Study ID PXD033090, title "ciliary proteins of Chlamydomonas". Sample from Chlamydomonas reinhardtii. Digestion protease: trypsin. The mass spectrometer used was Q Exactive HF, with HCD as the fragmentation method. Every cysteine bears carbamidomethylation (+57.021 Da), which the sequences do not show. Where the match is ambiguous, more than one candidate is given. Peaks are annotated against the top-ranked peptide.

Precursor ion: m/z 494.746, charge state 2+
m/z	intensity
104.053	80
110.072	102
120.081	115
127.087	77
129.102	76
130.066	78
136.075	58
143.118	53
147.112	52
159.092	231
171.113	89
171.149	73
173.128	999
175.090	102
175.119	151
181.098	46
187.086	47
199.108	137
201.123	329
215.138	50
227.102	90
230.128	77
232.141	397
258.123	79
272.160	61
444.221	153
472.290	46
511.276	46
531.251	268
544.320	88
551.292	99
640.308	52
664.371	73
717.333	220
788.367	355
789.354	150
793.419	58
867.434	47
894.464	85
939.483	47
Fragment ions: 175.119 y1, 232.141 y2, 444.221 y4, 531.251 y5, 717.333 y6, 788.367 y7, 201.123 b2, 272.160 b3, 173.128 a2, 230.128 int(AW-CO), 258.123 int(AW), 159.092 immonium W
Likeliest peptide: SIAWSPDGR
Conf.: very high
Molecular formula: C43H65N13O14 | Precursor neutral mass: 987.477 Da